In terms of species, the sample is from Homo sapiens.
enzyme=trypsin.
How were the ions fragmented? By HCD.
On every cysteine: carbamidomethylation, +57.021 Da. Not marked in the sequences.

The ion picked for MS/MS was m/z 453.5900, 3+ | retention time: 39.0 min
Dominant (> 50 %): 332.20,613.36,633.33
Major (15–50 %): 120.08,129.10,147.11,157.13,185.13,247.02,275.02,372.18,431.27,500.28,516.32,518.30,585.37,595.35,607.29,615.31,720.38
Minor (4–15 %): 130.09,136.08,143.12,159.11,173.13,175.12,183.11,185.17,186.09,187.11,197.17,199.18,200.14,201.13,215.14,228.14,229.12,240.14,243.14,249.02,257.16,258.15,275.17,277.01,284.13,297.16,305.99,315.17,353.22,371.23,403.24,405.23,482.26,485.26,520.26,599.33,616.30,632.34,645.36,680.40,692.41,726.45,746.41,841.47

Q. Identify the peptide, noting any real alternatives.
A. KLEELLN[+0.9840]SVGQK
Assignment confidence: 0.90

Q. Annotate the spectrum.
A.
  129.10 y1-H2O
  130.09 y1-NH3
  147.11 y1
  159.11 int SV-CO
  186.09 int GQ
  187.11 int SV
  201.13 int LN[+0.9840]-CO
  215.14 int LE-CO
  229.12 int LN[+0.9840]
  243.14 int LE
  257.16 y2-H2O
  258.15 y2-NH3
  275.17 y2
  315.17 y3-NH3
  332.20 y3
  353.22 b3-H2O
  371.23 b3
  372.18 int LEE
  431.27 y4
  482.26 b4-H2O
  485.26 int LEEL
  500.28 b4
  518.30 y5
  585.37 a5
  595.35 b5-H2O
  613.36 b5
  615.31 y6-H2O
  616.30 y6-NH3
  633.33 y6
  726.45 b6
  746.41 y7
  841.47 b7

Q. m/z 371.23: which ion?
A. Peak at m/z 371.23, assigned b3: the first 3 residues (KLE), charge 1+.

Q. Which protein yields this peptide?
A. Cytoplasmic dynein 2 heavy chain 1 (DYNC2H1, Q8NCM8), residues 3129 to 3140.

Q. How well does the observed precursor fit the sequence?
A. From the calculated m/z, 453.5890, an error of +2.1 ppm follows.

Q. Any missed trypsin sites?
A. The missed-cleavage count is 1, with no cut after K1.